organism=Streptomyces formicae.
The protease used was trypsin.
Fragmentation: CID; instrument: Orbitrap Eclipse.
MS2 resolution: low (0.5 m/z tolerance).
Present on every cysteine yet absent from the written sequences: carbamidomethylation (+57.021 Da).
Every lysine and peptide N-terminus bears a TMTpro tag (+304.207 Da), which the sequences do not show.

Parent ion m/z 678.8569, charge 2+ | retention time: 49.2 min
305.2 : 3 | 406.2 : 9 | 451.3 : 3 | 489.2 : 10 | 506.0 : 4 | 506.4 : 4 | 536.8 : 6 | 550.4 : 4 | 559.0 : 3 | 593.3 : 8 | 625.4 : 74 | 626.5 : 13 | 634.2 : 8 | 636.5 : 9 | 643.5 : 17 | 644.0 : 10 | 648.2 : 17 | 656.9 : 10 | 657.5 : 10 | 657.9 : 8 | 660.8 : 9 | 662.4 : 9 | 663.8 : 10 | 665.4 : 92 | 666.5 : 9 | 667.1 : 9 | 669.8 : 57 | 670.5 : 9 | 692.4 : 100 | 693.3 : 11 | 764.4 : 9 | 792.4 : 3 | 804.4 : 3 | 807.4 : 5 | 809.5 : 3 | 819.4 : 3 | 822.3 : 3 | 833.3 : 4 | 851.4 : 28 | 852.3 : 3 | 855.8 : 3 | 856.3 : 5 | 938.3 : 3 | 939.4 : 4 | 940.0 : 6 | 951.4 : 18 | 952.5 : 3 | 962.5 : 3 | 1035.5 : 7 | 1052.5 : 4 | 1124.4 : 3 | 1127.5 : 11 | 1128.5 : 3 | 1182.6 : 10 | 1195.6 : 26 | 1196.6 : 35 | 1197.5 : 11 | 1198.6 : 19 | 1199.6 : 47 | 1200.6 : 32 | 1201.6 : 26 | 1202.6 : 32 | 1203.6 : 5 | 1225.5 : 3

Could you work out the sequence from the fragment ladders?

A precursor at m/z 678.8569 with charge 2+ means a neutral mass of 1355.699 Da.

y ions: C-terminus first, starting mass water plus a proton (19.018):
y ion 593.3: +574.3 = a stretch of undetermined residues
y ion 692.4: +99.1 = V
y ion 807.4: +115.0 = D
y ion 951.4: +144.0 = possibly G + S
Mass difference, last y ion to MH+: 405.3 = T with the terminal +304.21

Series: b; read from: N-terminus; start: a proton (1.007):
b1 406.2: +405.2 = T with the terminal +304.21
b3 550.4: +144.2 = possibly G + S
b4 665.4: +115.0 = D
b5 764.4: +99.0 = V
b6 851.4: +87.0 = S
b8 1035.5: +184.1 = possibly A + L/I, or P + S
b9 1182.6: +147.1 = F
Remainder from the last b ion to MH+ minus water: 156.1 = R

Together the steps give T[144.2]DVS[184.1]FR, with each open stretch written as its mass.

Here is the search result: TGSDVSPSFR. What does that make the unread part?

GS accounts for the 144.2 gap (calc. 144.053).
PS accounts for the 184.1 gap (calc. 184.085).
Its calculated mass is 1355.701 Da, and the precursor gives 1355.699.

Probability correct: 0.99
Ion assignments:
305.2 y2-NH3
406.2 b1
489.2 y4-NH3
550.4 b3
593.3 y5
665.4 b4
666.5 b4 M+1
669.8 precursor-H2O^2
692.4 y6
693.3 y6 M+1
764.4 b5
807.4 y7
851.4 b6
852.3 b6 M+1
951.4 y9
952.5 y9 M+1
1035.5 b8
1182.6 b9